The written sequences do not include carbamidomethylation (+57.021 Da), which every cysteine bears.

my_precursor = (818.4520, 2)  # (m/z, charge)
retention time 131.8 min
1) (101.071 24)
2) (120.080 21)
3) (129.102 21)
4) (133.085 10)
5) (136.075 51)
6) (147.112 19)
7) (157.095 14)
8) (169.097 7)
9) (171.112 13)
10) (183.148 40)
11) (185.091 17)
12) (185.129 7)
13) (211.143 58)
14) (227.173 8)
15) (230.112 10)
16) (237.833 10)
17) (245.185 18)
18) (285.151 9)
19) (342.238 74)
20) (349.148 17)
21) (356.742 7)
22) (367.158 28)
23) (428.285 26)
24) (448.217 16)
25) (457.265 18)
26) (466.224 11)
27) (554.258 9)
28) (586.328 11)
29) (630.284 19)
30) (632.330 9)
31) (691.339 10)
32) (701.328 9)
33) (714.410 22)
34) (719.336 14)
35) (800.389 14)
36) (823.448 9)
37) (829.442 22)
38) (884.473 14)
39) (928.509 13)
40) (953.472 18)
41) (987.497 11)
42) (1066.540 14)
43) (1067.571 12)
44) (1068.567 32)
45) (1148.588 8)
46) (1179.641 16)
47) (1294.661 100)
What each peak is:
| m/z | ion |
|---|---|
| 101.071 | Imm-Q |
| 120.080 | Imm-F |
| 183.148 | int PL-28 |
| 211.143 | int PL |
| 227.173 | y_2-18 |
| 245.185 | y_2 |
| 342.238 | y_3 |
| 349.148 | b_4-18 |
| 367.158 | b_4 |
| 448.217 | b_5-18 |
| 457.265 | y_4 |
| 466.224 | b_5 |
| 691.339 | b_7-18 |
| 714.410 | y_13(2+) |
| 953.472 | b_9 |
| 1066.540 | b_10 |
| 1179.641 | b_11 |
| 1294.661 | b_12 |
Potential peptides:
1) (pyro)-QPGTVDKPFLLDPLL, probability 99%
Modified residues: cyclisation to pyroglutamate on the N-terminus
Chemical formula: C78H122N16O22
Theoretical neutral mass: 1634.8920 Da
Mass error: -1.5 ppm
Matched intensity: 54%
Cleavages seen: 8 of 14
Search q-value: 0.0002
Neutral mass: 1634.889 Da
Residues whose order the peaks leave open: Q1-P2, G3-T4, D6-F9

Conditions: The proteins underwent trypsin digestion. Acquired on Orbitrap Exploris 480 with HCD.